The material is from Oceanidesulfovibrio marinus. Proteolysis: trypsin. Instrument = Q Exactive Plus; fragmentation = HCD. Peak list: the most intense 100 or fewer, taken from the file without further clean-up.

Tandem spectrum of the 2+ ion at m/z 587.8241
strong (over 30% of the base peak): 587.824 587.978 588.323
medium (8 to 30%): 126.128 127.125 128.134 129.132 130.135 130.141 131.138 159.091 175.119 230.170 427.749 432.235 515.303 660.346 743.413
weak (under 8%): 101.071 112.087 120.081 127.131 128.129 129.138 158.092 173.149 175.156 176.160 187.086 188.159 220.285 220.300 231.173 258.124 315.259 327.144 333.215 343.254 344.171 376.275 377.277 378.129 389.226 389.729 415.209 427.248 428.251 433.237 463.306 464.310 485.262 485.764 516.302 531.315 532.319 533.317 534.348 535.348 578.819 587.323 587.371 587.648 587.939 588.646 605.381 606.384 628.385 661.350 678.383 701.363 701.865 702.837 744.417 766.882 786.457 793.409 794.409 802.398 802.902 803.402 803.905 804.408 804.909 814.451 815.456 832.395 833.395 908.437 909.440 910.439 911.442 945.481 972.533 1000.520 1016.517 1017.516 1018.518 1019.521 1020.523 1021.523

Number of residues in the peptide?
Number of residues: 8.

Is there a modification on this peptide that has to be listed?
Yes. To report: a TMT 6/10/11-plex tag on the N-terminus.

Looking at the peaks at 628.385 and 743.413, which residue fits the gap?
Between the peaks lies a gap of 115.028, matching aspartate (D), for which the residue mass is 115.027.

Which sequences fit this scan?
1. [TMT6plex]-LGDLDAWR (prob. 0.99)

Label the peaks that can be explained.
imm. R-NH3 112.087, tag reporter 126.128, tag reporter 127.125, tag reporter 127.131, tag reporter 128.129, tag reporter 128.134, tag reporter 129.132, tag reporter 129.138, tag reporter 130.135, tag reporter 130.141, tag reporter 131.138, y1-NH3 158.092, imm. W 159.091, y1 175.119, whole tag 230.170, whole tag 13C 231.173, int(AW) 258.124, a1 315.259, b1 343.254, y2-NH3 344.171, y3-NH3 415.209, y3 432.235, y3 13C 433.237, b3 515.303, b3 13C 516.302, precursor-H2O++ 578.819, precursor++ 587.824, precursor++ 13C 588.323, b4 628.385, y5 660.346, y5 13C 661.350, b5 743.413, b5 13C 744.417, a6 786.457, b6 814.451, b6 13C 815.456, y7 832.395, y7 13C 833.395, a7 972.533, b7 1000.520

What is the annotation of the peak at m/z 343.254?
Assignment for m/z 343.254: b1, i.e. the first residue (L), charge 1+.

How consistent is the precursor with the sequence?
With a calculated m/z of 587.8245, the error comes to -0.7 ppm.

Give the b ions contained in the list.
b1, b3, b4, b5, b6 and b7.